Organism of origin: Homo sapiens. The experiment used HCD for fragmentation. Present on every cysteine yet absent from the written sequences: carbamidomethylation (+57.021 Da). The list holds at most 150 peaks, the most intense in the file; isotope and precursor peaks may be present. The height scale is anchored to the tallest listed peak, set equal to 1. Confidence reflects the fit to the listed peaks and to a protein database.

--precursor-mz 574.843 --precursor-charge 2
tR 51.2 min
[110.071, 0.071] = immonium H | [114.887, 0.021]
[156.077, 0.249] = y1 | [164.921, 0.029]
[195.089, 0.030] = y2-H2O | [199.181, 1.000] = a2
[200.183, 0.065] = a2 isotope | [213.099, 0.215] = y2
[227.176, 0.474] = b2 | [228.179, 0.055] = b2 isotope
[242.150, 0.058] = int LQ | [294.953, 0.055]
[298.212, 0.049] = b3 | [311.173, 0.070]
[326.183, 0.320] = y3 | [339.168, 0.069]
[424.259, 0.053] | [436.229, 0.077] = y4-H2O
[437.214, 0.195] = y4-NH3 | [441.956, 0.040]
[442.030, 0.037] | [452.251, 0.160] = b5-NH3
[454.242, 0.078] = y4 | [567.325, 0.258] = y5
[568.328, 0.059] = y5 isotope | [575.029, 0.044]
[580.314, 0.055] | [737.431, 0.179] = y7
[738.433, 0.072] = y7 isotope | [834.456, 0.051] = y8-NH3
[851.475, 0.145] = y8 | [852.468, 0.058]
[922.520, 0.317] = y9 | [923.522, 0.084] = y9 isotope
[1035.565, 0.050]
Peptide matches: {"ILANGLLQLGH": 0.99}
Elemental formula: C52H89N15O14 | Backbone bonds with an ion: 8 of 10 | Taxon: Homo sapiens | Measured neutral mass: 1147.671 Da | Stretches of unproven order: G5-L6